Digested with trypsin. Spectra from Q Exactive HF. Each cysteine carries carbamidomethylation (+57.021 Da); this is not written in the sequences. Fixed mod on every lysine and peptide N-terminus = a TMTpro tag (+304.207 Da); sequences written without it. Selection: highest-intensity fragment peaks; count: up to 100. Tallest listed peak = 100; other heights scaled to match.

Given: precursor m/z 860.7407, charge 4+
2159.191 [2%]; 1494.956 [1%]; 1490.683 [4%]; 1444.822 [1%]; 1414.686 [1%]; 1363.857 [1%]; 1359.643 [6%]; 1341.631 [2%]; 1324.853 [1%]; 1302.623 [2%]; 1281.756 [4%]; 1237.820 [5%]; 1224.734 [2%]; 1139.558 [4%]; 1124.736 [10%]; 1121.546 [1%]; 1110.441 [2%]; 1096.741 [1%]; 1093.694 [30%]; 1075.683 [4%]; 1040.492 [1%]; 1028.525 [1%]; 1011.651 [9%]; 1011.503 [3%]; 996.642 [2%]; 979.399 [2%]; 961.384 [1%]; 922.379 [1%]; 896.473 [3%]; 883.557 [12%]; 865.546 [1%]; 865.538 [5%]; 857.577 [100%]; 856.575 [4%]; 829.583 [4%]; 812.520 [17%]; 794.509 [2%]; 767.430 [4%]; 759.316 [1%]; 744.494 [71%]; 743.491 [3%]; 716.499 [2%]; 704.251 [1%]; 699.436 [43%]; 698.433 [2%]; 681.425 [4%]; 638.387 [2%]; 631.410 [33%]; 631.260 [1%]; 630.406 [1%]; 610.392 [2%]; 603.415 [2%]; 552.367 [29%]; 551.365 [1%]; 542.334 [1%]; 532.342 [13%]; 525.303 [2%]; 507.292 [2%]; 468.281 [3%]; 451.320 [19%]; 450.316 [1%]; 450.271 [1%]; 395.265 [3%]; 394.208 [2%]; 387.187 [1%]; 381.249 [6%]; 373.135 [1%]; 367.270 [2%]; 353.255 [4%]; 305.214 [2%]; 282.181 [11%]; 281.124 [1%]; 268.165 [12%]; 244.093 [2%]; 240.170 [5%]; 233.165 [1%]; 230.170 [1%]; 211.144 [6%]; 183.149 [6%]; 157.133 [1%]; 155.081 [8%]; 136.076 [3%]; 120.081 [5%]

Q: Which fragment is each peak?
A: 120.08 imm. F, 136.08 imm. Y, 155.08 internal PG, 183.15 internal IP-CO, 211.14 internal IP, 244.09 internal DQ, 268.17 internal IPG, 282.18 internal PLA, 305.21 tag ion, 373.14 internal EDQ, 381.25 internal LIPG, 387.19 internal SGLE, 395.27 internal PLAI, 451.32 y1, 468.28 internal PGLIS, 525.30 internal PGLISG, 532.34 b2, 542.33 internal PLAIF, 552.37 y2, 603.42 a3, 631.41 b3, 681.43 y3-H2O, 699.44 y3, 716.50 a4, 744.49 b4, 794.51 y4-H2O, 812.52 y4, 829.58 a5, 857.58 b5, 865.55 y5-H2O, 883.56 y5, 996.64 y6, 1011.65 b7, 1075.68 y7-H2O, 1093.69 y7, 1096.74 a8, 1124.74 b8, 1224.73 y8, 1237.82 b9, 1281.76 y9, 1324.85 b10, 1363.86 b11-H2O, 1444.82 y10, 1494.96 b12, 2159.19 b17

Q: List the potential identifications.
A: QVVLIPGLISGLEEDQYGMPLAIFTK
Chance of being right: 99%

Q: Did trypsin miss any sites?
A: None.

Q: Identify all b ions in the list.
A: b2, b3, b4, b5, b7, b8, b9, b10, b12 and b17.

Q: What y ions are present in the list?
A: y1, y2, y3, y4, y5, y6, y7, y8, y9 and y10.

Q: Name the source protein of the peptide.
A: AVL9 cell migration associated (Avl9, A0ABK0LC07), residues 381 to 406.